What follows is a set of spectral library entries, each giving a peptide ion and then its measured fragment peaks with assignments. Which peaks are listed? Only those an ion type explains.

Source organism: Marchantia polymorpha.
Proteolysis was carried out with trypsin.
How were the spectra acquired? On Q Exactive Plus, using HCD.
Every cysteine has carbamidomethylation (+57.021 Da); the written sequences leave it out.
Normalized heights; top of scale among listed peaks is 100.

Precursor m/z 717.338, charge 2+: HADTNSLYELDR
1296.603, 57% y11
1259.556, 6% b11
1225.566, 65% y10
1208.550, 5% y10-NH3
1110.535, 25% y9
1009.488, 8% y8
895.447, 13% y7
808.414, 7% y6
739.338, 4% b7
708.329, 38% p-H2O++
695.333, 9% y5
539.221, 7% b5
532.273, 7% y4
425.178, 5% b4
403.229, 7% y3
324.131, 9% b3
306.119, 14% b3-H2O
290.146, 6% y2
209.103, 78% b2
181.108, 32% a2
175.119, 46% y1
136.076, 11% Y immonium
110.071, 100% H immonium
Estimated confidence: secure

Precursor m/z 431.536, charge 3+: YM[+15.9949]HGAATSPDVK
730.306, 21% b7-H2O
646.341, 17% y6
576.224, 20% b5
545.294, 30% y5
458.260, 65% y4
361.208, 15% y3
312.154, 21% internal PDV
300.119, 17% internal SPD
246.180, 100% y2
229.634, 31% y4++
147.112, 75% y1
136.076, 79% Y immonium
130.086, 28% y1-NH3
129.102, 87% y1-H2O
110.071, 58% H immonium
104.053, 80% M immonium
Estimated confidence: secure

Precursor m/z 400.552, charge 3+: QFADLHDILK
853.474, 5% y7
810.342, 6% b7-NH3
809.352, 5% b7-H2O
738.446, 6% y6
625.363, 29% y5
557.269, 13% b5-H2O
536.293, 4% y9++
488.306, 25% y4
481.200, 11% internal DLHD
479.260, 15% internal LHDI
462.760, 36% y8++
461.723, 7% b8-H2O++
444.186, 38% b4-H2O
437.209, 4% internal ADLH
427.241, 25% y7++
405.181, 85% b7-H2O++
394.547, 12% p-H2O+++
373.281, 8% y3
369.728, 36% y6++
366.176, 30% internal DLH
357.863, 4% y9+++
347.667, 8% b6-H2O++
329.160, 6% b3-H2O
313.186, 28% y5++
260.196, 15% y2
259.105, 8% b2-NH3
258.122, 6% b2-H2O
253.093, 14% internal HD
251.149, 12% internal LH
248.138, 8% a2
242.185, 4% y2-H2O
229.118, 9% internal DL
201.123, 17% internal DL-CO
187.071, 7% internal AD
159.076, 4% internal AD-CO
147.112, 54% y1
130.086, 53% y1-NH3
129.102, 48% y1-H2O
120.081, 100% F immonium
110.071, 44% H immonium
101.071, 8% a1
Estimated confidence: secure

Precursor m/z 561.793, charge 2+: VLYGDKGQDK
1023.500, 12% y9
910.424, 98% y8
892.415, 8% y8-H2O
747.369, 38% y7
575.314, 14% y5
512.261, 33% y9++
455.716, 75% y8++
447.215, 14% y4
262.141, 8% y2
213.159, 40% b2
185.165, 100% a2
147.112, 30% y1
136.076, 33% Y immonium
130.086, 13% y1-NH3
129.102, 47% y1-H2O
101.072, 7% Q immonium
Estimated confidence: secure

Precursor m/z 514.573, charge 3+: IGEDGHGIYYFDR
1242.543, 5% y10
1070.491, 6% y8
933.443, 78% y7
876.420, 19% y6
763.338, 47% y5
714.810, 100% y12++
705.806, 20% y12-H2O++
686.294, 8% y11++
677.296, 10% y11-H2O++
666.281, 17% b7
638.288, 10% a7
621.779, 19% y10++
612.771, 5% y10-H2O++
600.276, 22% y4
564.263, 14% y9++
535.754, 32% y8++
437.214, 18% y3
367.135, 5% internal DGHG
310.113, 6% internal DGH
290.143, 7% y2
195.087, 12% internal GH
187.071, 8% internal GE
175.118, 51% y1
171.112, 14% b2
167.092, 5% internal GH-CO
159.076, 9% internal GE-CO
158.092, 5% y1-NH3
143.117, 11% a2
136.075, 27% Y immonium
120.081, 21% F immonium
110.071, 25% H immonium
102.055, 7% E immonium
Estimated confidence: secure